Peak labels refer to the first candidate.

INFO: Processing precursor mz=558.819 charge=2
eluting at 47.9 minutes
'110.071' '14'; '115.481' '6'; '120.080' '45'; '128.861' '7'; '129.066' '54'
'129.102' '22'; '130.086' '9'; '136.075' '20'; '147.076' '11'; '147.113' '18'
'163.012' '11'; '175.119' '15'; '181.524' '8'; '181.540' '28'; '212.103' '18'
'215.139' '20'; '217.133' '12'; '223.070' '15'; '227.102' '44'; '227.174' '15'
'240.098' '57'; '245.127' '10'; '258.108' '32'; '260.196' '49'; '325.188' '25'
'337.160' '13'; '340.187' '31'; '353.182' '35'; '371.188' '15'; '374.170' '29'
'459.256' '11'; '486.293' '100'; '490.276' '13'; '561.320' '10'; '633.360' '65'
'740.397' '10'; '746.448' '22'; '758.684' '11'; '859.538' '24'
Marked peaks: 147.113 y1, 260.196 y2, 486.293 y4, 633.360 y5, 746.448 y6, 258.108 b2, 371.188 b3, 129.102 y1-H2O, 130.086 y1-NH3, 240.098 b2-H2O, 353.182 b3-H2O, 217.133 internal FP-CO, 227.102 internal PE, 227.174 internal LI, 245.127 internal FP, 340.187 internal PEI, 374.170 internal FPE, 120.080 imm F
Best match: EQLIFPEIK
Reliability: 99%
Other contenders: n/a
Modifications: none
Calculated mass: 1115.6227 Da
Intensity explained: 64%
Backbone bonds with an ion: 6 of 8
Precursor neutral mass: 1115.623 Da

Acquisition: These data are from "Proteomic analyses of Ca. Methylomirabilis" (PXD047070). Sample: Methylomirabilis (SeqCode). Sample details: treatment: methane-dependent complete denitrification; method: LC-MS/MS data-dependent acquisition. The protein sample was treated with trypsin for digestion. Fragmentation technique: HCD.